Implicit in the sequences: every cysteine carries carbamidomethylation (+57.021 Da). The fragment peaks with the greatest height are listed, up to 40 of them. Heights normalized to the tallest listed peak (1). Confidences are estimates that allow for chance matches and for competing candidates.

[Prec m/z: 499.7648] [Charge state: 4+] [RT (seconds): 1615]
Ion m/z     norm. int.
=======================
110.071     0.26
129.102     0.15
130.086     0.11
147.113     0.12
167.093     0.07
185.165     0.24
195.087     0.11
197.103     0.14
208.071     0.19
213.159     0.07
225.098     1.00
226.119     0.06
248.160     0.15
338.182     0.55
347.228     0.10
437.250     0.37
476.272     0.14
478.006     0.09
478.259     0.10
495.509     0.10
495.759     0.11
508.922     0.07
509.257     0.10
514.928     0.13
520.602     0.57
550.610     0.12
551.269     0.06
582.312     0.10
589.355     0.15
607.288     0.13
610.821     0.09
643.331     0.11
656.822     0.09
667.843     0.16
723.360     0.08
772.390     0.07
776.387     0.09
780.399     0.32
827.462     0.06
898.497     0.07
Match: SHLVPQNGHQATHLEVTK
Confidence: confident, 99%
Chemical formula: C86H138N28O27
Precursor mass error: +0.7 ppm
Bond coverage: 14 of 17
Protein match: Dipeptidase 3 (DPEP3, Q9H4B8)
Position in protein: 436-453
Taxon: Homo sapiens
Order not fixed by the main ion series: P5-Q6, H9-Q10, T12-H13
Annotation: [(110.071, "Imm-H"), (129.102, "y1-H2O"), (130.086, "y1-NH3"), (147.113, "y1"), (167.093, "internal GH-CO"), (185.165, "internal LV-CO"), (195.087, "internal GH"), (197.103, "a2"), (213.159, "internal LV"), (225.098, "b2"), (226.119, "internal PQ"), (248.160, "y2"), (338.182, "b3"), (347.228, "y3"), (437.250, "b4"), (476.272, "y4"), (478.006, "y17 4+"), (478.259, "y17 4+ iso1"), (495.509, "precursor-NH3 4+"), (495.759, "precursor-NH3 4+ iso1"), (520.602, "y14 3+"), (550.610, "b15 3+"), (582.312, "y10 2+"), (589.355, "y5"), (610.821, "y11 2+"), (667.843, "y12 2+"), (723.360, "y13-NH3 2+"), (780.399, "y14 2+"), (827.462, "y7"), (898.497, "y8")]

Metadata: The sample derives from Homo sapiens. Tandem mass spectra were obtained by HCD.